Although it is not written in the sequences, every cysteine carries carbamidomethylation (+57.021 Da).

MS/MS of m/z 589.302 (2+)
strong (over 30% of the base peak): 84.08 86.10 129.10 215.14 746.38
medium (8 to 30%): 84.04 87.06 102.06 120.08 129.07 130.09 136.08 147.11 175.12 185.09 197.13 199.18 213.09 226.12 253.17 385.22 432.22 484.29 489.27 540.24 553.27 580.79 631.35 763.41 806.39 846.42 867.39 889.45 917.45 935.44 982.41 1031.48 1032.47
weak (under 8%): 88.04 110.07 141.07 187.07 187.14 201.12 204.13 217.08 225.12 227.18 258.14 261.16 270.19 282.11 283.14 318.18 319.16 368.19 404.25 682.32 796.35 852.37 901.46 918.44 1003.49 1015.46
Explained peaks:
- 147.11: y1+
- 261.16: y2+
- 318.18: y3+
- 432.22: y4+
- 270.19: b2+
- 385.22: b3+
- 484.29: b4+
- 631.35: b5+
- 746.38: b6+
- 917.45: b8+
- 1031.48: b9+
- 129.10: y1-H2O+
- 130.09: y1-NH3+
- 253.17: b2-NH3+
- 368.19: b3-NH3+
- 889.45: a8+
- 1003.49: a9+
- 580.79: prec-NH3++
- 84.08: K-NH3 immonium
- 86.10: L/I immonium
- 87.06: N immonium
- 88.04: D immonium
- 120.08: F immonium
Suggested sequence: LRDVFDNGNK
Conf.: 0.99
PTMs: none | Elemental formula: C50H80N16O17 | Monoisotopic mass: 1176.5887 Da | Explained intensity: 53% | Bonds covered: 8 of 9 | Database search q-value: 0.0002 | Protein's organism: Mytilus edulis

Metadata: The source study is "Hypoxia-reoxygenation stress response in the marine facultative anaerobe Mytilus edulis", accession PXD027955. The sample was taken from Mytilus edulis. Sample details: material: digestive gland mitochondria; extract: phosphoprotein enrichment; treatment: hypoxia-reoxygenation (10 min anoxia, 15 min reoxygenation). Proteins were digested with trypsin. Instrument of acquisition: Q Exactive.